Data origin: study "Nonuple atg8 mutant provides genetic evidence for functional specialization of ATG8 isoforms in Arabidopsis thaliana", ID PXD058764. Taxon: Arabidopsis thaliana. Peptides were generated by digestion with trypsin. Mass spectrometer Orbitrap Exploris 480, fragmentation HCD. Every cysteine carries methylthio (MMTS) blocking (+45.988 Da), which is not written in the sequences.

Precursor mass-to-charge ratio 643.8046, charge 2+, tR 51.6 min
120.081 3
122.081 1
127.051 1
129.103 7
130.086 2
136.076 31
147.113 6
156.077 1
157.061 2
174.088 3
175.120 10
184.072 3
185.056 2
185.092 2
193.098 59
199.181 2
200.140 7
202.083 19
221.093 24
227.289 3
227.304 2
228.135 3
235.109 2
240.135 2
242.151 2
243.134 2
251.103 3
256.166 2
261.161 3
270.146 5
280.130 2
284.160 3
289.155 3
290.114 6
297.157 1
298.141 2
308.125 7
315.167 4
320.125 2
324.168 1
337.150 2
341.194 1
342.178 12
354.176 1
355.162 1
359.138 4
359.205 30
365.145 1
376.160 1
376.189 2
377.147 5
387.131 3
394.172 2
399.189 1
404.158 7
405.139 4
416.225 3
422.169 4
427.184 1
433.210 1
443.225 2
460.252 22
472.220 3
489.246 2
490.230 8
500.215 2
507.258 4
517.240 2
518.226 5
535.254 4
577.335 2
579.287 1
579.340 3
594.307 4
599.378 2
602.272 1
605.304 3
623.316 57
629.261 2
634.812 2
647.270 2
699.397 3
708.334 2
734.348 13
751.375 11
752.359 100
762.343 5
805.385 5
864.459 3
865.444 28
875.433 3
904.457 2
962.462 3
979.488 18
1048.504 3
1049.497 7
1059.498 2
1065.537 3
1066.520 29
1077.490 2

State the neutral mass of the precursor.
A neutral mass of 1285.595 Da follows from (m/z − 1.00728) × 2.

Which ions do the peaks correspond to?
175.120 is y1 | 359.205 is y3 | 460.252 is y4 | 623.316 is y5 | 752.359 is y6 | 865.444 is y7 | 979.488 is y8 | 1066.520 is y9 | 221.093 is b2 | 308.125 is b3 | 422.169 is b4 | 535.254 is b5 | 341.194 is y3-18 | 342.178 is y3-17 | 443.225 is y4-17 | 605.304 is y5-18 | 734.348 is y6-18 | 962.462 is y8-17 | 1048.504 is y9-18 | 1049.497 is y9-17 | 290.114 is b3-18 | 404.158 is b4-18 | 405.139 is b4-17 | 517.240 is b5-18 | 518.226 is b5-17 | 647.270 is b6-17 | 193.098 is a2 | 280.130 is a3 | 394.172 is a4 | 507.258 is a5 | 174.088 is SN-28 internal | 184.072 is SN-18 internal | 185.092 is PS internal | 200.140 is NI-28 internal | 202.083 is SN internal | 228.135 is NI internal | 243.134 is IQ[+0.9840] internal | 251.103 is YS internal | 297.157 is SNI-18 internal | 315.167 is SNI internal | 365.145 is YSN internal | 136.076 is imm(Y)

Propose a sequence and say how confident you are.
GYSNIQ[+0.9840]YTPSR (very high, 99%)

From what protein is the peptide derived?
Acetyl-CoA carboxylase 1 (ACC1, Q38970), residues 1276 to 1286 (not unique: other genes encoding it, 7).